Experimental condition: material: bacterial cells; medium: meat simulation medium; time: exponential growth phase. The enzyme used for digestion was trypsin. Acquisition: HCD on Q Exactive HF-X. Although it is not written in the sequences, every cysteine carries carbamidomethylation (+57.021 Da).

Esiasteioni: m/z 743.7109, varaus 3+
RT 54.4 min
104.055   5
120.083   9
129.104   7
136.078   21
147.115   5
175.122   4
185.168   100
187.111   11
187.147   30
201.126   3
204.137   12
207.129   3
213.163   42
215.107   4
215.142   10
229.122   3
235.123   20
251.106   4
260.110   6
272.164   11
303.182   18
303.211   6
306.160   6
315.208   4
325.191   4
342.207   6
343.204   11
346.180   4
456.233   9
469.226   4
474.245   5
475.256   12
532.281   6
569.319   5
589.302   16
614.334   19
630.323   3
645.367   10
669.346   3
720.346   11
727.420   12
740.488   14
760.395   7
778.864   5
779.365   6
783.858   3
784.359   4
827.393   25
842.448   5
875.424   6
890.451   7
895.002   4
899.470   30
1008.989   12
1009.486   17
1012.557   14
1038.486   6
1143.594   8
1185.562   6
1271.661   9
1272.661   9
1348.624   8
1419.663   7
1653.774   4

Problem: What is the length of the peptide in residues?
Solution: 20 residues in total.

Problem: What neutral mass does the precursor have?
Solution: In daltons, 2228.111, from (m/z − 1.00728) × 3.

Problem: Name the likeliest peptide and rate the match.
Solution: LVYSIPHAYFYDDGIGDVGK
Match confidence: very strong, 99%
Close rivals: -

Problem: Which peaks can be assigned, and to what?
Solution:
120.083 → immonium F
129.104 → y1-H2O
136.078 → immonium Y
147.115 → y1
185.168 → a2
187.111 → y2-NH3
201.126 → int(SI)
204.137 → y2
213.163 → b2
215.107 → int(DV)
235.123 → int(PH)
251.106 → int(YS)
306.160 → int(PHA)
469.226 → int(PHAY)
475.256 → y5
645.367 → y7
760.395 → y8
778.864 → y14²⁺
779.365 → int(PHAYFY)
827.393 → y15²⁺
875.424 → y9
1008.989 → y18²⁺
1009.486 → y18²⁺ isotope
1038.486 → y10
1185.562 → y11
1348.624 → y12
1419.663 → y13
1653.774 → y15
Apparently also in the isolation window: TIGAMLGDLPVDQR (2+, m/z 743.40): y1 175.122, b2 215.142, b3 272.164, y2 303.182, b4 343.204, b5 474.245, y5 614.334, y6 727.420, y7 842.448, y8 899.470, y9 1012.557, y10 1143.594, y12 1271.661